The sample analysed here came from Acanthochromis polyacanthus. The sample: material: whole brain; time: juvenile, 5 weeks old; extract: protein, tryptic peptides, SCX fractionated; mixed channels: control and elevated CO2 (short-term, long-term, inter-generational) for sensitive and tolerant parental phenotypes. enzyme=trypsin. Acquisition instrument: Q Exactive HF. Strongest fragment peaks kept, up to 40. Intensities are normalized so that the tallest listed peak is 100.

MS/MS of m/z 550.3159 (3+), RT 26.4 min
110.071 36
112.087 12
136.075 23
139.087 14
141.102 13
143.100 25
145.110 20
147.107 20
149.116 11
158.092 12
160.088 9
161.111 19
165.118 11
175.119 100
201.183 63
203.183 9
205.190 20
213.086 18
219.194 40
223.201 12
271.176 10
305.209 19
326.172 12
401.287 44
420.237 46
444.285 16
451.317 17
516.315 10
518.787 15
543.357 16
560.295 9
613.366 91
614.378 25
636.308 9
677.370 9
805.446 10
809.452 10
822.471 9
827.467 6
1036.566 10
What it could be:
* (itraq8)-RVFDVDPDLIR, 99%
Mods: an iTRAQ 8-plex tag on the N-terminus
Mass error: +0.5 ppm
Cleavages seen: 5 of 10
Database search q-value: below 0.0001
Protein match: Carnosine dipeptidase 1 (A0A3Q1G7V7)
Measured neutral mass: 1647.926 Da
Fragment ions: {"y1": 175.119, "y5": 613.366, "y3": 401.287, "b2-17": 543.357, "b6^2": 518.787, "internal-PDL": 326.172, "y1-17": 158.092, "immonium R-17": 112.087, "y2-17": 271.176, "b6": 1036.566, "b4-17": 805.446, "y4": 516.315, "y7-18": 809.452, "b4": 822.471, "y7": 827.467}